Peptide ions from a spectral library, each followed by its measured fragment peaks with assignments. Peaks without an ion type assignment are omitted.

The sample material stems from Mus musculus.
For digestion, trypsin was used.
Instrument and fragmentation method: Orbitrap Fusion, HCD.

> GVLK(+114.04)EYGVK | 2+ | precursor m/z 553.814
-----
[129.102,1.000] = a2;
[130.086,0.158] = y1-NH3;
[136.075,0.050] = immonium Y;
[147.113,0.333] = y1;
[157.097,0.246] = b2;
[246.180,0.056] = y2;
[270.181,0.057] = b3;
[303.203,0.197] = y3;
[466.267,0.326] = y4;
[475.769,0.447] = y7++;
[485.272,0.055] = internal LK(+114.04)E;
[525.303,0.054] = y8++;
[535.249,0.068] = internal K(+114.04)EY;
[577.301,0.082] = y5-H2O;
[595.309,0.591] = y5;
[804.425,0.143] = b6;
[837.447,0.968] = y6;
[950.530,0.921] = y7
-----
Posterior probability: 99%